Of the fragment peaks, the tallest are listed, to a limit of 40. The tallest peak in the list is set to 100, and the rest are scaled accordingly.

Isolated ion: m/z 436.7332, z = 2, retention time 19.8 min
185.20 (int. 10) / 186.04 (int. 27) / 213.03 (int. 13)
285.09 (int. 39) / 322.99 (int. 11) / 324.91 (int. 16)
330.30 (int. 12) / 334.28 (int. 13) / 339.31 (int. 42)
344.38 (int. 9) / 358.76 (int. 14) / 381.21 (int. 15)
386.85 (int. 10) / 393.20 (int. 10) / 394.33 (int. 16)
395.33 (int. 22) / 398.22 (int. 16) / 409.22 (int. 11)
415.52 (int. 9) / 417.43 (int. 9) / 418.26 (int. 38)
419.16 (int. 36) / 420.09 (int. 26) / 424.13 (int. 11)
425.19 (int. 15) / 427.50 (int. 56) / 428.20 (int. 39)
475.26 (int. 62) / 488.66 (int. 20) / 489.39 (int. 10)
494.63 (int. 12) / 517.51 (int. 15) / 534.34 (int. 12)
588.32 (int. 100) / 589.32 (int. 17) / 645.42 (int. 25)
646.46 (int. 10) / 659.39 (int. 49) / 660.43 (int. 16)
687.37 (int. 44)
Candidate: ANVLDNAR (highly likely)
Modified residues: none; Formula: C35H61N13O13; Monoisotopic mass: 871.4512 Da; Mass error: +0.8 ppm; Share of listed intensity explained: 41%; Residues the ladder does not order: A1-N2, D5-R8
Fragment annotation:
588.32: y5
475.26: y4
427.50: precursor-H2O++
687.37: y6
285.09: b3
186.04: b2
589.32: y5 13C
398.22: b4
381.21: b4-NH3
344.38: y6++

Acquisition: Recorded for this sample: run type: fraction series; organism: Methanosaeta and Candidatus Velamenicoccus archaeovorus (enrichment culture); material: cells; medium: methanogenic medium with limonene as carbon source; fraction: gel slice 01. Proteins were subjected to digestion with trypsin. Spectra from LTQ Orbitrap Velos, fragmentation method CID. Fragment m/z values are accurate only to about 0.5.